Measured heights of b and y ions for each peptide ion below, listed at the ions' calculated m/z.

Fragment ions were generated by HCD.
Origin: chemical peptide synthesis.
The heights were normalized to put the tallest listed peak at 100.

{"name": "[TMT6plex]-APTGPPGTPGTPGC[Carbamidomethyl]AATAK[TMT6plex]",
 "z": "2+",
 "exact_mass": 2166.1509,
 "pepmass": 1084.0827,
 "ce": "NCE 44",
 "masses": [301.21, 556.33, 376.28, 1004.54, 447.31, 548.36, 499.31, 619.40, 1005.56, 398.26, 690.43, 1259.66, 908.50, 807.46, 850.47, 907.49, 1260.68, 653.38, 1105.59, 1162.61, 1163.63, 1062.58, 806.42, 1514.78],
 "heights": [100.00, 43.99, 42.99, 40.99, 31.01, 26.00, 25.00, 22.00, 17.00, 13.00, 12.00, 12.00, 11.00, 9.00, 7.00, 7.00, 7.00, 6.00, 4.00, 3.00, 3.00, 2.00, 1.00, 1.00],
 "annotation": ["b1", "b4", "y1", "y8", "y2", "y3", "b3", "y4", "b9", "b2", "y5", "y11", "b8", "b7", "y6", "y7", "b12", "b5", "y9", "y10", "b11", "b10", "y15^2", "y14"]}

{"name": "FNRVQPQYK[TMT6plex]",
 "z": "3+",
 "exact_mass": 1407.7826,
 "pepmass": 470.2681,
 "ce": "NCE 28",
 "masses": [539.34, 645.35, 382.73, 376.28, 764.45, 435.73, 323.18, 371.70, 517.29, 631.36, 418.22, 667.40, 574.34, 270.17, 870.46, 259.15, 262.12, 334.20],
 "heights": [100.00, 83.98, 77.98, 49.00, 23.00, 22.00, 21.00, 17.00, 15.00, 10.00, 9.00, 9.00, 7.00, 5.00, 5.00, 3.00, 2.00, 1.00],
 "annotation": ["y2", "b5", "y4^2", "y1", "y4", "b7^2", "b5^2", "b6^2", "b4", "y8^2", "b3", "y3", "y7^2", "y2^2", "b7", "b4^2", "b2", "y3^2"]}

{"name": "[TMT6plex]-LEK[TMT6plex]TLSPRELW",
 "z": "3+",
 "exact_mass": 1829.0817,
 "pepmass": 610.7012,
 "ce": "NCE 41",
 "masses": [565.86, 522.35, 465.80, 472.30, 700.38, 205.10, 343.25, 787.41, 679.90, 1001.54, 415.28, 900.49, 614.39, 318.18, 1130.72, 930.60, 1043.69, 603.32, 692.44],
 "heights": [100.00, 56.01, 40.99, 31.01, 28.00, 25.00, 25.00, 24.00, 23.00, 20.00, 17.00, 17.00, 13.00, 9.00, 7.00, 6.00, 5.00, 4.00, 3.00],
 "annotation": ["b6^2", "b5^2", "b4^2", "b2", "y5", "y1", "b1", "y6", "y9^2", "y8", "b3^2", "y7", "b7^2", "y2", "b6", "b4", "b5", "y4", "b8^2"]}

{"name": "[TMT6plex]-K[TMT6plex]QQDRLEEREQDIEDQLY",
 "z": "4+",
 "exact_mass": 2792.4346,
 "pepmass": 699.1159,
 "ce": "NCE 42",
 "masses": [672.03, 791.08, 182.08, 479.79, 743.42, 752.74, 678.90, 958.57, 295.17, 633.69, 587.43, 591.00, 557.84, 833.77, 547.99, 709.72, 294.22, 372.23, 422.28, 358.25, 452.94, 495.95, 871.46],
 "heights": [100.00, 88.09, 80.96, 30.96, 26.20, 21.42, 16.66, 15.48, 13.10, 10.71, 9.52, 9.52, 8.33, 7.14, 5.95, 5.95, 4.76, 4.76, 4.76, 3.57, 3.57, 2.38, 2.38],
 "annotation": ["b12^3", "b15^3", "y1", "b4^2", "b8^2", "b14^3", "b7^2", "b4", "y2", "b11^3", "b1", "b10^3", "b5^2", "b16^3", "b9^3", "b13^3", "b1^2", "b5^3", "b3^2", "b2^2", "b7^3", "b8^3", "b17^3"]}

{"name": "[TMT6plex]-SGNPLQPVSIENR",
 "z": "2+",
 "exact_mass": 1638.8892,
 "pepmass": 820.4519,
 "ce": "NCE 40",
 "masses": [488.27, 289.16, 814.44, 698.40, 826.46, 175.12, 374.22, 317.20, 585.32, 1152.64, 618.32, 418.20, 531.29, 942.50, 717.39, 1055.58, 1323.70, 1022.58, 1109.62, 1266.68],
 "heights": [100.00, 40.99, 32.01, 29.00, 29.00, 28.00, 23.00, 21.00, 21.00, 15.00, 9.00, 5.00, 5.00, 5.00, 3.00, 3.00, 3.00, 1.00, 1.00, 1.00],
 "annotation": ["b3", "y2", "y7", "b5", "b6", "y1", "b2", "b1", "b4", "y10", "y5", "y3", "y4", "y8", "y6", "y9", "y12", "b8", "b9", "y11"]}

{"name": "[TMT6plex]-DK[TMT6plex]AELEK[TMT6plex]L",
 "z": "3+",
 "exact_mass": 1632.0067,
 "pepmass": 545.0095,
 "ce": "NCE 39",
 "masses": [451.77, 572.83, 345.20, 644.92, 489.36, 731.49, 618.40, 351.73, 508.31, 931.57, 387.25, 860.53, 902.53, 1144.66, 1015.62, 773.49, 132.10],
 "heights": [100.00, 58.01, 52.98, 52.00, 50.00, 37.99, 35.01, 26.00, 25.00, 18.99, 16.00, 16.00, 15.00, 12.00, 5.00, 4.00, 2.00],
 "annotation": ["b4^2", "b6^2", "b1", "y7^2", "y2", "y4", "y3", "b2^2", "b5^2", "y6", "b3^2", "y5", "b4", "b6", "b5", "b3", "y1"]}

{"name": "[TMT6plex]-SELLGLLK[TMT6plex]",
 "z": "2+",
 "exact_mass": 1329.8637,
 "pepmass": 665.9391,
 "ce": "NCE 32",
 "masses": [659.47, 559.33, 672.41, 376.28, 446.24, 842.52, 772.55, 489.36, 955.60, 885.63, 729.43, 317.20, 1014.68, 602.44],
 "heights": [100.00, 71.00, 70.02, 68.02, 66.99, 54.00, 52.98, 46.00, 41.99, 37.99, 36.01, 23.00, 18.99, 16.00],
 "annotation": ["y4", "b3", "b4", "y1", "b2", "b6", "y5", "y2", "b7", "y6", "b5", "b1", "y7", "y3"]}

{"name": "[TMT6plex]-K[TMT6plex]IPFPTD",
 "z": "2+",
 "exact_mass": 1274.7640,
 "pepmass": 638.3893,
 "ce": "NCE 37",
 "masses": [472.82, 332.15, 587.43, 700.51, 235.09, 944.63, 571.87, 576.27, 479.21, 521.35, 689.35, 797.56],
 "heights": [100.00, 85.01, 43.99, 22.00, 18.99, 12.00, 9.00, 7.00, 6.00, 5.00, 3.00, 2.00],
 "annotation": ["b4^2", "y3", "b1", "b2", "y2", "b4", "b6^2", "y5", "y4", "b5^2", "y6", "b3"]}

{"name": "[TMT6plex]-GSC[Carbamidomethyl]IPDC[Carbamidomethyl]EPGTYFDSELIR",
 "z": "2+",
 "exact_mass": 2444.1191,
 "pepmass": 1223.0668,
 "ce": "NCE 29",
 "masses": [647.34, 617.36, 1798.80, 859.42, 1297.64, 1148.49, 534.25, 1586.72, 175.12, 1828.77, 1019.45],
 "heights": [100.00, 81.84, 81.84, 72.71, 72.71, 54.54, 45.46, 45.46, 18.18, 18.18, 9.09],
 "annotation": ["b4", "y5", "y15", "b6", "y11", "b8", "b3", "y13", "y1", "b14", "b7"]}

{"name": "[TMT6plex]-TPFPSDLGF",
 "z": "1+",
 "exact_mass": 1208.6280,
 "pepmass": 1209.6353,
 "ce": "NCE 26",
 "masses": [874.45, 879.42, 575.34, 635.30, 331.22, 987.53, 1044.56, 759.42, 782.37, 672.39],
 "heights": [100.00, 93.99, 54.00, 43.99, 32.01, 32.01, 17.00, 8.00, 5.00, 2.00],
 "annotation": ["b6", "y8", "b3", "y6", "b1", "b7", "b8", "b5", "y7", "b4"]}

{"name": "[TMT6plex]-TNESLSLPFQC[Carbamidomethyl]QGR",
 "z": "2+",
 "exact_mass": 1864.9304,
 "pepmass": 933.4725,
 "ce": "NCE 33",
 "masses": [892.41, 861.45, 974.54, 331.22, 574.30, 661.34, 774.42, 175.12, 445.26, 1092.53, 520.23, 1292.64, 232.14, 360.20, 648.29, 1005.49, 1205.61, 1535.73],
 "heights": [100.00, 78.56, 71.44, 64.31, 64.31, 42.85, 42.85, 35.72, 35.72, 28.56, 21.42, 21.42, 14.28, 14.28, 14.28, 14.28, 7.14, 7.14],
 "annotation": ["y7", "b6", "b7", "b1", "b3", "b4", "b5", "y1", "b2", "y9", "y4", "y11", "y2", "y3", "y5", "y8", "y10", "y13"]}

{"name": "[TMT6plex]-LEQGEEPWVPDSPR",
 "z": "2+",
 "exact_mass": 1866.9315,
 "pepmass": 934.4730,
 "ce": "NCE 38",
 "masses": [359.20, 472.30, 343.25, 175.12, 571.28, 915.46, 272.17, 786.42, 953.48, 600.36, 657.38, 670.35, 1012.51, 1198.59, 474.23, 1082.53, 1268.59, 1297.66, 856.43, 1396.65],
 "heights": [100.00, 31.01, 28.00, 27.00, 27.00, 25.00, 18.01, 16.00, 15.00, 13.00, 7.00, 4.00, 4.00, 4.00, 2.00, 2.00, 2.00, 2.00, 1.00, 1.00],
 "annotation": ["y3", "b2", "b1", "y1", "y5", "b6", "y2", "b5", "y8", "b3", "b4", "y6", "b7", "b8", "y4", "y9", "y11", "b9", "y7", "y12"]}